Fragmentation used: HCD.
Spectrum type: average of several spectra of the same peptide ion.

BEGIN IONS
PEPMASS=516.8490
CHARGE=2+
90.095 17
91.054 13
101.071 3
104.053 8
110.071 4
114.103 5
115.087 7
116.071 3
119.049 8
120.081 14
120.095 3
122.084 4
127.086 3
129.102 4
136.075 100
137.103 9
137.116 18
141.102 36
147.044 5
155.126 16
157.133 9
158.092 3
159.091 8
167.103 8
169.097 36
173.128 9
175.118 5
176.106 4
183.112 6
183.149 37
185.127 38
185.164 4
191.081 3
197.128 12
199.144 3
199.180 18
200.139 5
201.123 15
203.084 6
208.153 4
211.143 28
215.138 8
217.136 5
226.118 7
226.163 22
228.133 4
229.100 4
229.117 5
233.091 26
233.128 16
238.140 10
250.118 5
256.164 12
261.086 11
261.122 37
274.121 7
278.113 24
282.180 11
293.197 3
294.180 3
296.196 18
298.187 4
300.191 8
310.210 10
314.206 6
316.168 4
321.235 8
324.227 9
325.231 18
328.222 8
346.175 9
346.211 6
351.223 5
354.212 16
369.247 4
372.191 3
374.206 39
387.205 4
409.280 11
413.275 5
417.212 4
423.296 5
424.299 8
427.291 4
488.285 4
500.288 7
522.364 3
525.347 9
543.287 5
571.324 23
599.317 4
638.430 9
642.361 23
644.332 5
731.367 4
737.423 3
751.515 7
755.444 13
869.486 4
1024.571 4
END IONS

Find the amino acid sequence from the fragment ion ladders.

A neutral mass of 1031.683 Da follows from the precursor at m/z 516.8490 with charge 2+.

Reading the y ions from the C-terminus, with water plus a proton (19.018) as the start:
y1 155.126: +136.108 = K(+8.01)
y2 226.163: +71.037 = A
y3 325.231: +99.068 = V
y4 424.299: +99.068 = V
y5 525.347: +101.048 = T
y6 638.430: +113.083 = L/I
y7 751.515: +113.085 = L/I
End of the y ladder to MH+: 281.18 = an unassigned stretch

b ladder (N-terminus first), start = proton (1.007):
b2 169.097: +168.090 = a gap that fits A + P (order open)
b3 282.180: +113.083 = L/I

Partial sequence: (168.090 Da)LLLTVVAK[Label:13C(6)15N(2)]. L is written for L/I.

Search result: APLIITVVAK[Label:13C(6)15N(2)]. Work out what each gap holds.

The gap of 168.090 is AP, calculated 168.090.
Whole peptide: calculated 1031.683 Da, measured 1031.683.

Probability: 0.99
Interpreted peaks:
137.116,y1-H2O+
141.102,a2+
155.126,y1+
169.097,b2+
208.153,y2-H2O+
226.163,y2+
282.180,b3+
325.231,y3+
424.299,y4+
525.347,y5+
638.430,y6+
751.515,y7+